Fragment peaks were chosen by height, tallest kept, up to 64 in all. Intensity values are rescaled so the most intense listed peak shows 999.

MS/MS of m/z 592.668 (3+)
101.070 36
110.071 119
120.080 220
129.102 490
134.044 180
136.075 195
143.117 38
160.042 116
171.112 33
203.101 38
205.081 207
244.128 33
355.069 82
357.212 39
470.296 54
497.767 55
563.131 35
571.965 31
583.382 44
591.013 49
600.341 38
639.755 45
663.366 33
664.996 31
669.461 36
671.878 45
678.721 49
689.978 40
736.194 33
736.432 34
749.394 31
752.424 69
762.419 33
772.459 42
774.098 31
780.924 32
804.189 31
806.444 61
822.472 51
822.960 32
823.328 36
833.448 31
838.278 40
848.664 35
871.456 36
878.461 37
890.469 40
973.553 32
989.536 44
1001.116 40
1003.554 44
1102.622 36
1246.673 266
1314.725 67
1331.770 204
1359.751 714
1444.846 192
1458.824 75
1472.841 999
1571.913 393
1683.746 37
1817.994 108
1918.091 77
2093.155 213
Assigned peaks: {"y1": 134.044, "y2": 205.081, "b2": 244.128, "b3": 357.212, "b4": 470.296, "b5": 583.382, "b10": 1246.673, "b11": 1359.751, "b12": 1472.841, "b13": 1571.913, "a11": 1331.770, "a12": 1444.846, "VA-CO internal": 143.117, "VA internal": 171.112, "imm. Q": 101.070, "imm. Y": 136.075}
Best hit: KDILIQYDRTLLVAD
Chance of being right: 50%
Competing matches: KDIIIQYDRTLLVAD [50%]
Measured neutral mass: 1774.982 Da

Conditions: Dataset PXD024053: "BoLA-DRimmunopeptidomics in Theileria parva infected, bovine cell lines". Biological source: Bos taurus. There was no protease digestion in this experiment.